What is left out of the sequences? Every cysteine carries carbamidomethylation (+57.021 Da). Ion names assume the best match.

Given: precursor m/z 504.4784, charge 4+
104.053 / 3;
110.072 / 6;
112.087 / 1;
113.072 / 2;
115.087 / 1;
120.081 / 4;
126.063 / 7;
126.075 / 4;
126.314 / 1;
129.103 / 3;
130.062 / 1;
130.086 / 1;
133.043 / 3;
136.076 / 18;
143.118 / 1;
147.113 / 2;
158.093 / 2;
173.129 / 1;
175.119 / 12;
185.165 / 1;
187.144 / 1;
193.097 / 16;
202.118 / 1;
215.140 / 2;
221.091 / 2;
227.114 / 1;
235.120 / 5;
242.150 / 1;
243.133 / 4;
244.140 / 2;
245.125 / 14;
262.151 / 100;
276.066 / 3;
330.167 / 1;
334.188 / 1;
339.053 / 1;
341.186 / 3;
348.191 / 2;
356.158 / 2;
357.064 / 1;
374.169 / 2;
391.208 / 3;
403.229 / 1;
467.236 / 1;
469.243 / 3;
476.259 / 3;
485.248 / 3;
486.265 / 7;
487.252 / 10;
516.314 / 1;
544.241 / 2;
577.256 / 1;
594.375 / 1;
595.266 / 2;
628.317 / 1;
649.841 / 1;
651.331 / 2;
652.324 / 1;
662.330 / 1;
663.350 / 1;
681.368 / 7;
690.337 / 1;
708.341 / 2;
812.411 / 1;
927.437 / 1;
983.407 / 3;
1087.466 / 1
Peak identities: imm(M) at 104.053, imm(H) at 110.072, y1-H2O at 129.103, y1-NH3 at 130.086, imm(C(cam)) at 133.043, imm(Y) at 136.076, y1 at 147.113, a2 at 193.097, b2 at 221.091, internal-PVH at 334.188, y6^2 at 341.186, y3 at 348.191, y4-H2O at 467.236, y4 at 485.248, y9^2 at 544.241, internal-PHLCS at 595.266, y6-H2O at 663.350, y6 at 681.368, y7 at 812.411, y8 at 927.437, y9 at 1087.466
Best candidate: GYPHLCSICDMPVHSNK (very high, 99%)
Modified residues: only the fixed ones; Chemical formula: C85H131N25O26S3; Monoisotopic mass: 2013.8859 Da; Error: -0.7 ppm; Explained intensity: 26%; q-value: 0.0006; Measured neutral mass: 2013.884 Da

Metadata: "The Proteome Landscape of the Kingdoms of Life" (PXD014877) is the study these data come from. Conditions of this sample: organism: Gallus gallus; fraction: high-pH fraction 7. The digest was prepared with trypsin. Acquisition: HCD on Q Exactive.